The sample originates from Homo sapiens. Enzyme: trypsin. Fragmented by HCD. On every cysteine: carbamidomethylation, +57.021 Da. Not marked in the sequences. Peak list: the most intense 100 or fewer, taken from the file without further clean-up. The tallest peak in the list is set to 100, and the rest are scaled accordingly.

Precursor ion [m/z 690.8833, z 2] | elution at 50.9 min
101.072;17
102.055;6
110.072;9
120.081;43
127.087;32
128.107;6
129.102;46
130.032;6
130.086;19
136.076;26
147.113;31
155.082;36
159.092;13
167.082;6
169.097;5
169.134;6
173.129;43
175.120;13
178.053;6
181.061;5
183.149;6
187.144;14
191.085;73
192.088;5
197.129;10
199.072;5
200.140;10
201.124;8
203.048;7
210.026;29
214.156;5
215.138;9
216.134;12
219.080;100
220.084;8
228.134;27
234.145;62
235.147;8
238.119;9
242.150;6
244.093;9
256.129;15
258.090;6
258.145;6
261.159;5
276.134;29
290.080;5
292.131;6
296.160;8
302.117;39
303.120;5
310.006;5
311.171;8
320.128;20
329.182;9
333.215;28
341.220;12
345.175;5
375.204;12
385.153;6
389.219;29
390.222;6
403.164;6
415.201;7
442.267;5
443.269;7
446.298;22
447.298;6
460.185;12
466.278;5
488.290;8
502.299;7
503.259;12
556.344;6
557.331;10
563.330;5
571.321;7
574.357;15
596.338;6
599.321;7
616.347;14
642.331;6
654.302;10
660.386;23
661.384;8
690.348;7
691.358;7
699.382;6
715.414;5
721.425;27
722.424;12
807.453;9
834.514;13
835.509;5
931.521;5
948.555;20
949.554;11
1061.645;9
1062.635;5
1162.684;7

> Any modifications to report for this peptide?
Yes. To report: oxidation on M1.

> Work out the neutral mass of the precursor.
1379.752 Da, the result of (m/z minus 1.00728) times 2.

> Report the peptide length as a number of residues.
Residue count: 12.

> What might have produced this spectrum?
M(ox)ATLNLFQIVSK
Probability: 0.99

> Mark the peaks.
219.08 [b2+], 191.09 [a2+], 234.15 [y2+], 129.10 [y1-H2O+], 120.08 [imm. F], 302.12 [b3-H2O+], 155.08 [b2-CH4SO+], 147.11 [y1+], 389.22 [int. LFQ], 276.13 [int. FQ], 333.22 [y3+], 721.43 [y6+], 228.13 [int. LN], 446.30 [y4+], 320.13 [b3+], 948.56 [y8+], 130.09 [y1-NH3+], 101.07 [imm. Q], 256.13 [b3-CH4SO+], 574.36 [y5+], 187.14 [int. TL-CO], 834.51 [y7+], 375.20 [int. NLF], 216.13 [y2-H2O+], 503.26 [int. NLFQ], 341.22 [int. LNL], 722.42 [y6+ isotope], 949.55 [y8+ isotope], 197.13 [int. TL-H2O], 557.33 [y5-NH3+], 200.14 [int. LN-CO], 1061.65 [y9+], 215.14 [int. TL], 329.18 [int. TLN], 311.17 [int. TLN-H2O], 220.08 [b2+ isotope], 488.29 [int. LNLF], 235.15 [y2+ isotope], 415.20 [b4-H2O+], 1162.68 [y10+], 556.34 [y5-H2O+], 596.34 [b6-CH4SO+], 642.33 [b6-H2O+], 242.15 [int. QI], 390.22 [int. LFQ isotope], 292.13 [a3+], 447.30 [y4+ isotope], 261.16 [int. LF], 303.12 [b3-H2O+ isotope], 442.27 [int. TLNL], 214.16 [int. QI-CO], 192.09 [a2+ isotope], 931.52 [y8-NH3+]

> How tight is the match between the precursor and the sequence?
By calculation the m/z is 690.8814, which means an error of +2.7 ppm.

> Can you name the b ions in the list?
b2 and b3.

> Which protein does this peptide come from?
Coiled-coil domain-containing protein 42 (CCDC42, Q96M95), residues 261 to 272.

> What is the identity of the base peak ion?
m/z 219.080 is assigned as b2+, that is, the first 2 residues (MA), charge 1+.